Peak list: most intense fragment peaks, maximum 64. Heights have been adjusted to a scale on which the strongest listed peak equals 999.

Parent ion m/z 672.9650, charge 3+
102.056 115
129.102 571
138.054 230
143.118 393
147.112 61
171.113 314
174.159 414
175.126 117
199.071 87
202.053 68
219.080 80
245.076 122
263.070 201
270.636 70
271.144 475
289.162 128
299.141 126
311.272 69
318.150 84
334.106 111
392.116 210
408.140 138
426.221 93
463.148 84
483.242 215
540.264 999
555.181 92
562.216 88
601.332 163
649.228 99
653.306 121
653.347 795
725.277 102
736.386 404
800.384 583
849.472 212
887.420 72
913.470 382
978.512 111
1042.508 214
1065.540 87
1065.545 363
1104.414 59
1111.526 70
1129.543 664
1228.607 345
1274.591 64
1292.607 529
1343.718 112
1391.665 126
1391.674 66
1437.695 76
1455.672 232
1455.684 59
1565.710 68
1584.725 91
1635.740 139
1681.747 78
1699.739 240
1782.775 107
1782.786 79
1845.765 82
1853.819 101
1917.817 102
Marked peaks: 540.26 y5, 653.35 y6, 1129.54 y10, 800.38 y7, 1292.61 y11, 736.39 y7-CH4SO, 143.12 a2, 913.47 y8, 1065.55 y10-CH4SO, 1228.61 y11-CH4SO, 171.11 b2, 1699.74 y14, 1455.67 y12, 483.24 y4, 1042.51 y9, 849.47 y8-CH4SO, 263.07 internal M[Oxidation]D, 1635.74 y14-CH4SO, 408.14 internal DEY, 289.16 y2, 245.08 internal DE, 102.06 immonium E, 978.51 y9-CH4SO, 334.11 internal AM[Oxidation]D, 1782.78 y15-CH4SO, 725.28 b6, 1917.82 y16, 1853.82 y16-CH4SO, 426.22 y3, 1584.73 y13, 562.22 b5, 318.15 b3, 463.15 internal AM[Oxidation]DE, 219.08 internal AM[Oxidation], 1681.75 y14-H2O, 1111.53 y10-H2O, 270.64 y5²⁺, 1391.67 y12-CH4SO, 1274.59 y11-H2O, 1104.41 b9
Top candidate: VAM[Oxidation]DEYYSELM[Oxidation]LGGHNR
Estimated probability: 0.99
Chemical formula: C85H129N23O30S2
Precursor error: +0.7 ppm
Matched intensity: 72%
Backbone bonds with an ion: 15 of 16
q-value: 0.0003
Order taken from the database: N16-R17

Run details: Protein cleavage by trypsin.